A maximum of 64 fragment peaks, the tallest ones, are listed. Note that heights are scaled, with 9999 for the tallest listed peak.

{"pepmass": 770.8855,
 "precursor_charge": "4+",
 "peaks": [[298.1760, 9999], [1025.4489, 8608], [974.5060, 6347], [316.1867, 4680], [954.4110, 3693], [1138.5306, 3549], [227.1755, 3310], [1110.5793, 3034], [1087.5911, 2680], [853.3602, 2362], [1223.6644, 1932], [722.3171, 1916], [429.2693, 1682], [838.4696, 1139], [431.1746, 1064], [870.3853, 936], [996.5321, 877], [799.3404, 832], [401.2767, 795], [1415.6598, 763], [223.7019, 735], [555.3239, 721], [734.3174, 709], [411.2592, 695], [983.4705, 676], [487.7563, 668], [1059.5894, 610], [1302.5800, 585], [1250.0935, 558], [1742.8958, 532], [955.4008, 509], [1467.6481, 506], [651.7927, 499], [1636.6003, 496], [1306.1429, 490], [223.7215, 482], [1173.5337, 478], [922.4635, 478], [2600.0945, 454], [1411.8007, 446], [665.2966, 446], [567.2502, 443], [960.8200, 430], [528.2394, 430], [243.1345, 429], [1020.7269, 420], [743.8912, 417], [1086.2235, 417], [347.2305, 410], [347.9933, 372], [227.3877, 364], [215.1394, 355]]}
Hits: {"TTLLLEGALRDTESIDDVIATMGHDEKH": 0.90}
PTMs: none
Chemical formula: C130H214N36O48S
Theoretical neutral mass: 3079.5132 Da
Precursor error: -0.1 ppm
Explained intensity: 60%
Backbone bonds with an ion: 11 of 27
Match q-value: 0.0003
Protein: Putative signal transduction protein with CBS domains (NVIE_006340, A0A060HDR3)
Order not fixed by the main ion series: T1-L3, L5-I15, D25-H28
Matched peaks: b(3)-H2O+ (298.1760), y(9)+ (1025.4489), b(3)+ (316.1867), y(8)+ (954.4110), y(10)+ (1138.5306), LL internal (227.1755), y(7)+ (853.3602), y(6)+ (722.3171), b(4)+ (429.2693), SIDD internal (431.1746), a(4)+ (401.2767), y(13)++ (734.3174), b(4)-H2O+ (411.2592), y(13)+ (1467.6481), b(17)++ (922.4635), y(5)+ (665.2966), y(4)+ (528.2394), LE internal (243.1345), TL internal (215.1394)

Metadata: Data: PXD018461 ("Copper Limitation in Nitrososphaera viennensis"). Species: Nitrososphaera viennensis EN76. Recorded for this sample: strain: EN76; material: cells; treatment: copper limitation (TETA chelator); time: 13 days; extract: TRIzol protein extract. The digesting enzyme was trypsin. The mass spectrometer used for acquisition was Q Exactive Plus. Charge deconvolution was applied to those fragments whose charge was readable.